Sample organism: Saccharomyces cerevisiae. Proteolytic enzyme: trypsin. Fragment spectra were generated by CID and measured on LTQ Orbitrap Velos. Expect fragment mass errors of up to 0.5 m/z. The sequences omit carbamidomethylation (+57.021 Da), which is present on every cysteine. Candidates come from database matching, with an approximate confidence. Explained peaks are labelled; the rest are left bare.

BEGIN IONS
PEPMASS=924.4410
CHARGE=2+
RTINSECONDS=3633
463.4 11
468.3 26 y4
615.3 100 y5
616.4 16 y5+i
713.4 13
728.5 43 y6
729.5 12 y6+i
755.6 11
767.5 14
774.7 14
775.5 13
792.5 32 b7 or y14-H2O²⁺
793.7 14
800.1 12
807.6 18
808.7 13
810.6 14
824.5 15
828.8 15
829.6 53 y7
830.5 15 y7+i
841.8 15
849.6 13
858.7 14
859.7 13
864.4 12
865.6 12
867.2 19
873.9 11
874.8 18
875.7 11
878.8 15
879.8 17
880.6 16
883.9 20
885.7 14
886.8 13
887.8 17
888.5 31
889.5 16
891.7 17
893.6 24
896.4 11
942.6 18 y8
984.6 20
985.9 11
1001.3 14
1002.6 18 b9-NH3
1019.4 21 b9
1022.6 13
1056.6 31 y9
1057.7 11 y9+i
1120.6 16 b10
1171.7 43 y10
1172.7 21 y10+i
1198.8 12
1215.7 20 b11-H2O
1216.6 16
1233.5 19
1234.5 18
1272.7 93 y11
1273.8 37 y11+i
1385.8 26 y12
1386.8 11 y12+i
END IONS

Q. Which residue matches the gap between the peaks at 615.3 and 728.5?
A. The step is 113.2; leucine or isoleucine (L/I) has residue mass 113.1 and matches it.

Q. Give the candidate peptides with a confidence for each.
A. MDSELTDNLTIFYTGK
Estimated confidence: 99%